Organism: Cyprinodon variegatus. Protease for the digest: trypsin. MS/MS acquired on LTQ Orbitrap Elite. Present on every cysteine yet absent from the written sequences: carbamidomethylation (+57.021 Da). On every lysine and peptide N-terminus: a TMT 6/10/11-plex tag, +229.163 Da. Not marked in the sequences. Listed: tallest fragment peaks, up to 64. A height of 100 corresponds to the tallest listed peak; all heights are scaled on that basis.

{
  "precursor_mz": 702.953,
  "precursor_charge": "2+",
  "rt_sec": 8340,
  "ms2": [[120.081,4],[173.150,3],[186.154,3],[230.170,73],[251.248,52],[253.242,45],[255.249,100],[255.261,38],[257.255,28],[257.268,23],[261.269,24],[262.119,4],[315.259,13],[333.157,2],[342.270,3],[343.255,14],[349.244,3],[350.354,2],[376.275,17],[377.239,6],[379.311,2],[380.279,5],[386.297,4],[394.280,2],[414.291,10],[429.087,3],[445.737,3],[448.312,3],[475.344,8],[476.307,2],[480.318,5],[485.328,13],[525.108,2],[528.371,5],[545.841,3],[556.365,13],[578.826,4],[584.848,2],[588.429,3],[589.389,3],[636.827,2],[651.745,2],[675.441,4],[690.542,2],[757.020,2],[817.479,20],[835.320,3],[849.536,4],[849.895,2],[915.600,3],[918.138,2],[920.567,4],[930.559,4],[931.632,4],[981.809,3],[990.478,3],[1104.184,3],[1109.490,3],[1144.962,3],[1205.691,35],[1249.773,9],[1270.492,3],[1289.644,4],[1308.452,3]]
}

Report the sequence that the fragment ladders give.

The uncharged mass of the precursor at m/z 702.953 (2+) is 1403.891 Da.

y series | from C-terminus | start H2O + H+ (19.018):
y1 376.275: +357.257 = K(+229.16)
y2 475.344: +99.069 = V
y3 588.429: +113.085 = L/I
y5 849.536: +261.107 = a mass that would fit F + N
From: last y ion; to: whole peptide (MH+); difference: 555.36 = an open gap

Series: b; read from: N-terminus; start: a proton (1.007):
b1 343.255: +342.248 = L/I with the terminal +229.16
b2 414.291: +71.036 = A
b3 485.328: +71.037 = A
b4 556.365: +71.037 = A
b6 817.479: +261.114 = a mass that would fit F + N
b7 930.559: +113.080 = L/I
From the end of the b ladder to the whole peptide (MH+, less water): 456.33 = a mass that would fit K(+229.16) + V

These singly charged ions give only part of the sequence: LAAA{261.114}LVK. Read L as L or I.

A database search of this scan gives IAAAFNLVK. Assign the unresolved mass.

Gap 261.114 -> FN (261.111)
Whole peptide: calculated 1403.891 Da, measured 1403.891.

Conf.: 0.99
Peak assignments: {"y1": 376.275, "y2": 475.344, "y3": 588.429, "y5": 849.536, "b1": 343.255, "b2": 414.291, "b3": 485.328, "b4": 556.365, "b6": 817.479, "b7": 930.559, "a1": 315.259, "a2": 386.297, "a4": 528.371, "Imm-F": 120.081, "intact tag": 230.170}